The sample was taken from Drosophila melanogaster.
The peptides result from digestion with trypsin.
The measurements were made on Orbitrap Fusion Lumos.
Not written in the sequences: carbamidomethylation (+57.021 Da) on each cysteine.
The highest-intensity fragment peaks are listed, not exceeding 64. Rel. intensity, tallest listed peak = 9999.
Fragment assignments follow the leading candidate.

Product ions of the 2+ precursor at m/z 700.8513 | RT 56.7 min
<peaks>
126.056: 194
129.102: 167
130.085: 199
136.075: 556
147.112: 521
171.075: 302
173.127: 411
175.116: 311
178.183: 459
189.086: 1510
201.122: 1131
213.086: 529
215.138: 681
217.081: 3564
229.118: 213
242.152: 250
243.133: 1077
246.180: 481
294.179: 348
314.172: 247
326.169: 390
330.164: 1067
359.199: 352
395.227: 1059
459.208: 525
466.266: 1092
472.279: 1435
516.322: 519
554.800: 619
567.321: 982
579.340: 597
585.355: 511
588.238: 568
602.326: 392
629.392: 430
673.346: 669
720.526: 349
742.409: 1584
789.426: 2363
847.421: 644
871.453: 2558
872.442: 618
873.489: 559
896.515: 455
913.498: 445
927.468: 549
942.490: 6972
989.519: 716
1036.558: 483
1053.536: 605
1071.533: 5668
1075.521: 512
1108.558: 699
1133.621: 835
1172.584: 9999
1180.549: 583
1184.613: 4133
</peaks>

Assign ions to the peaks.
147.11 y1 +K | 294.18 y2 +F | 395.23 y3 +T | 466.27 y4 +A | 742.41 y6 +YL | 871.45 y7 +E | 942.49 y8 +A | 1071.53 y9 +E | 1184.61 y10 +L | 217.08 b2 +SE | 330.16 b3 +L | 459.21 b4 +E | 129.10 y1-H2O | 130.09 y1-NH3 | 189.09 a2 | 215.14 internal EL-CO | 243.13 internal EL | 314.17 internal LEA | 136.08 immonium Y

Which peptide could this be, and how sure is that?
SELEAEYLATFK [0.99]

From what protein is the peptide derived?
Sorting nexin 6, isoform B (Snx6, M9NDI3), residues 169 to 180.